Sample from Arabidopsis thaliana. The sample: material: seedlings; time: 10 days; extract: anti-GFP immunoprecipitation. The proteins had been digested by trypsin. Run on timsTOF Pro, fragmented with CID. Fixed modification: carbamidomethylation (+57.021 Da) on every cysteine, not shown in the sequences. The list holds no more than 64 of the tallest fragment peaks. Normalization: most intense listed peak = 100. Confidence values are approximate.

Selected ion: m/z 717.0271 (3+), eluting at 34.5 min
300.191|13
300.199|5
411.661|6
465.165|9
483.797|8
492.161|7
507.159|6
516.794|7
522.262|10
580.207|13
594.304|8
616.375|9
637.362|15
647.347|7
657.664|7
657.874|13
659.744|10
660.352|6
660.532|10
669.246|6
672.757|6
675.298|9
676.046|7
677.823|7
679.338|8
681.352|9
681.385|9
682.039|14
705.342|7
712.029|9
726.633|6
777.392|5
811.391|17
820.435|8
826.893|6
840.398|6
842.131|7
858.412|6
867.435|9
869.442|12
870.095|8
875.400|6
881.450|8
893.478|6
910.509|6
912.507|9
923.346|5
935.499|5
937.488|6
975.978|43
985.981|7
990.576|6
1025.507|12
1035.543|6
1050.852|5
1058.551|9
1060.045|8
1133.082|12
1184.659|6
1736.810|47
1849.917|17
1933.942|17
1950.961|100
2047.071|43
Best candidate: VVTIDGYEDVPQNDEKSLK
Certainty: probable
Modifications: none
Monoisotopic mass: 2148.0586 Da
Precursor error: +0.4 ppm
Share of listed intensity explained: 38%
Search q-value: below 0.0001
Peaks accounted for:
y9	1058.551
y14++	811.391
y15	1736.810
y16	1849.917
y17	1950.961
y17++	975.978
y18++	1025.507
b3	300.191
y17-NH3	1933.942
internal DGYE	465.165